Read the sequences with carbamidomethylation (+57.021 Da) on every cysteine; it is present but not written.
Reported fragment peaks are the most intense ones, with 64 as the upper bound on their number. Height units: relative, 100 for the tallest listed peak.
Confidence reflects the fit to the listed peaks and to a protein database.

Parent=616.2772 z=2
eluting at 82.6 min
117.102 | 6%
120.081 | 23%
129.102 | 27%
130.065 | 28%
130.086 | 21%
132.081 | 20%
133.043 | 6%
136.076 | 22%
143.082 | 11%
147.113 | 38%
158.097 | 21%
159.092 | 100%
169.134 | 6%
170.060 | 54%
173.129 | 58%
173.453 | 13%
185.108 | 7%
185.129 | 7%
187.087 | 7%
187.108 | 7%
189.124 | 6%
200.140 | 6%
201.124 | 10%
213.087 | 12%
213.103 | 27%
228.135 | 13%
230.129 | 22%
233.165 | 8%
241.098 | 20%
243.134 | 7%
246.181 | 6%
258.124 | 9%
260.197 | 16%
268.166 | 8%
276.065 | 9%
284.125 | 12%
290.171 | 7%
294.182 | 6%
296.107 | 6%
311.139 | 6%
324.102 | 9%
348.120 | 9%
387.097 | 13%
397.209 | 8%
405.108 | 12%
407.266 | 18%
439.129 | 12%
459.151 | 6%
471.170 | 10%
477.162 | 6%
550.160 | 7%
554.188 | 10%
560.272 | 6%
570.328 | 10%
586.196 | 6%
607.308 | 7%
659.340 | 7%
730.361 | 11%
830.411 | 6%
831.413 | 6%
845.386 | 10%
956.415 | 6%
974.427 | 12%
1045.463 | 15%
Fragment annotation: 147.113 y1 +K; 260.197 y2 +I; 407.266 y3 +F; 570.328 y4 +Y; 730.361 y5 +C; 845.386 y6 +N[+0.9840]; 974.427 y7 +E; 1045.463 y8 +A; 258.124 b2 +WA; 129.102 y1-H2O; 130.086 y1-NH3; 956.415 y7-H2O; 230.129 a2; 387.097 int EN[+0.9840]C-H2O; 405.108 int EN[+0.9840]C; 439.129 int N[+0.9840]CY; 471.170 int CYF; 586.196 int N[+0.9840]CYF; 120.081 F immonium; 133.043 C(cam) immonium; 136.076 Y immonium; 159.092 W immonium
Matches:
1. WAEN[+0.9840]CYFIK	0.99
Modified residues: deamidation on N4
Chemical formula: C58H78N12O16S
Theoretical neutral mass: 1230.5379 Da
Error: +1.5 ppm
Matched intensity: 46%
Backbone bonds with an ion: 8 of 8
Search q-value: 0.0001
Taxon: Fusobacterium nucleatum

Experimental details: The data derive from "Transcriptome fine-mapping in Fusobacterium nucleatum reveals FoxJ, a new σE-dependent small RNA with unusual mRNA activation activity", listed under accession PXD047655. Taxonomy: Fusobacterium nucleatum subsp. nucleatum ATCC 23726. Sample details: strain: ATCC 23726; material: cells; genome: NZ_CP028109.1. For digestion, trypsin was used. Peptides were fragmented with HCD and the spectra were recorded on Orbitrap Fusion.